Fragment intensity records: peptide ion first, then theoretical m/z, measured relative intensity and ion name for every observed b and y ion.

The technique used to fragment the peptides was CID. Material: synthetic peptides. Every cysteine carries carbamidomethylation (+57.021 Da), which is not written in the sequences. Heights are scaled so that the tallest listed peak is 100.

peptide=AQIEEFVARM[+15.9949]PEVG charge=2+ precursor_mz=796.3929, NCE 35
313.187	1	b3
401.203	31	y4
442.230	2	b4
522.777	3	b9(2+)
548.238	21	y5
571.272	4	b5
596.295	9	b10(2+)
640.303	4	y11(2+)
644.821	5	b11(2+)
696.845	7	y12(2+)
704.340	35	y6
709.343	81	b12(2+)
718.341	9	b6
758.877	100	b13(2+)
760.874	6	y13(2+)
775.377	30	y7
817.409	14	b7
874.445	7	y8
888.446	21	b8
1021.514	6	y9
1044.547	41	b9
1150.556	3	y10
1191.583	86	b10
1279.599	2	y11
1392.683	3	y12
1417.678	2	b12

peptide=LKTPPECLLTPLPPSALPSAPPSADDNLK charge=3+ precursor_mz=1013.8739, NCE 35
374.240	2	y3
478.738	8	y9(2+)
489.267	2	y4
557.772	1	y11(2+)
577.318	1	b10(2+)
604.294	2	y5
606.299	29	y12(2+)
625.844	2	b11(2+)
662.841	4	y13(2+)
675.331	2	y6
682.386	3	b12(2+)
698.359	3	y14(2+)
730.913	2	b13(2+)
741.875	1	y15(2+)
762.363	2	y7
779.439	1	b14(2+)
790.402	2	y16(2+)
822.955	3	b15(2+)
826.413	4	b7
838.928	92	y17(2+)
858.474	22	b16(2+)
859.416	12	y8
895.470	4	y18(2+)
915.016	100	b17(2+)
939.497	9	b8
943.997	23	y19(2+)
956.468	55	y9
963.542	5	b18(2+)
994.520	18	y20(2+)
1027.505	4	y10
1042.577	29	b20(2+)
1051.062	3	y21(2+)
1052.581	8	b9
1091.103	3	b21(2+)
1107.604	1	y22(2+)
1114.537	8	y11
1139.629	2	b22(2+)
1153.629	12	b10
1183.145	3	b23(2+)
1187.620	2	y23(2+)
1211.590	94	y12
1218.664	5	b24(2+)
1250.681	7	b11
1300.667	2	y25(2+)
1324.674	5	y13
1349.194	5	y26(2+)
1363.765	27	b12
1390.712	2	b27(2+)
1395.711	2	y14
1399.718	4	y27(2+)
1447.254	3	b28(2+)
1460.818	2	b13
1463.765	2	y28(2+)
1579.796	4	y16
1676.849	4	y17
1715.940	2	b16
1829.024	12	b17

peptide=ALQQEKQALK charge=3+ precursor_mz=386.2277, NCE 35
185.128	10	b2
358.719	1	y6(2+)
413.725	4	b7(2+)
422.748	4	y7(2+)
459.293	1	y4
486.777	100	y8(2+)
505.785	1	b9(2+)
543.319	14	y9(2+)

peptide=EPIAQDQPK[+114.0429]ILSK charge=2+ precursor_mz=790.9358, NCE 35
234.145	1	y2
347.229	5	y3
460.313	4	y4
521.798	2	y8(2+)
539.282	2	b5
585.828	1	y9(2+)
617.825	4	b10(2+)
621.346	7	y10(2+)
654.309	2	b6
677.888	5	y11(2+)
702.451	2	y5
717.883	2	b12(2+)
726.414	20	y12(2+)
782.368	100	b7
799.504	11	y6
927.562	6	y7
1042.589	9	y8
1170.648	2	y9
1241.685	2	y10

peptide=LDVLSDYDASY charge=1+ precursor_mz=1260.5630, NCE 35
441.271	4	b4
528.303	5	b5
618.241	5	y5
643.330	11	b6
733.268	4	y6
806.393	33	b7
820.300	11	y7
921.420	41	b8
933.384	11	y8
992.457	93	b9
1032.452	7	y9
1079.489	100	b10

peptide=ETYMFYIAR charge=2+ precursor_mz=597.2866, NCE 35
175.119	4	y1
231.098	2	b2
246.156	16	y2
261.655	2	y4(2+)
335.190	1	y5(2+)
359.240	32	y3
394.161	2	b3
400.710	2	y6(2+)
482.241	100	y7(2+)
522.303	80	y4
525.201	8	b4
532.765	5	y8(2+)
669.372	54	y5
672.270	7	b5
800.412	15	y6
835.333	4	b6
948.417	4	b7
963.476	13	y7
1019.454	2	b8

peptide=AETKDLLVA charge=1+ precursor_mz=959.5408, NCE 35
545.257	5	b5
658.413	10	y6
759.461	8	y7
771.425	39	b7
870.493	100	b8